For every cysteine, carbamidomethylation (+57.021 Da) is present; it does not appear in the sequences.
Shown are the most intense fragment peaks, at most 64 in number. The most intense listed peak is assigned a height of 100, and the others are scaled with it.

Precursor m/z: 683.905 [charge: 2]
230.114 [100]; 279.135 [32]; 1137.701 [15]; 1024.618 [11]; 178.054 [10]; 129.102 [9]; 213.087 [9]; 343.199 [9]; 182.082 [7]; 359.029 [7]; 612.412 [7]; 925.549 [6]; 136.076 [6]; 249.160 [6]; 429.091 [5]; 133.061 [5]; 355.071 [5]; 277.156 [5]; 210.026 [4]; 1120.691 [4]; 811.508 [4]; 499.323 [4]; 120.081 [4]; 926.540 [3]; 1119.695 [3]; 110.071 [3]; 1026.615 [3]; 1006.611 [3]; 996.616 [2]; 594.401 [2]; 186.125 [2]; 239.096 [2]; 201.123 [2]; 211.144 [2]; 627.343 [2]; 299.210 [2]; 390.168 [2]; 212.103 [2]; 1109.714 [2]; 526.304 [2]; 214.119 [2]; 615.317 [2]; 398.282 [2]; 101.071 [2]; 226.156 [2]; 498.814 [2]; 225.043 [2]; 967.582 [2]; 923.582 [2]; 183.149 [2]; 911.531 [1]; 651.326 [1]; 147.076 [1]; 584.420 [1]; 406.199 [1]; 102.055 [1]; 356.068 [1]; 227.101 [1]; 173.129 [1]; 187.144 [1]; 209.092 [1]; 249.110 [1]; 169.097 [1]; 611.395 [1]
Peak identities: 133.061 y1 +N, 230.114 y2 +P, 343.199 y3 +L, 299.210 b3 +LGK, 398.282 b4 +V, 499.323 b5 +T, 612.412 b6 +I, 811.508 b8 +AQ, 925.549 b10 +GG, 1024.618 b11 +V, 1137.701 b12 +L, 212.103 y2-H2O, 213.087 y2-NH3, 594.401 b6-H2O, 1006.611 b11-H2O, 1119.695 b12-H2O, 1120.691 b12-NH3, 1109.714 a12, 173.129 VT-CO internal, 183.149 LP-CO internal, 186.125 GK internal, 201.123 VT internal, 211.144 LP internal, 214.119 GGV internal, 101.071 Imm-Q
Match: LGKVTIAQGGVLPN - high
Monoisotopic mass: 1365.7980 Da | Explained intensity: 58% | Backbone bonds with an ion: 9 of 13 | Observed mass: 1365.795 Da | Order not fixed by the main ion series: L1-K3, A7-Q8

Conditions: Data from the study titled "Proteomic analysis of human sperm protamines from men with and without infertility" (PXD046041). Species of origin: Homo sapiens. Sample conditions: material: sperm; extract: acid-extracted protamines, gel bands of protamine 1 and 2. enzyme=chymotrypsin. Tandem mass spectra were obtained on Orbitrap Fusion Lumos.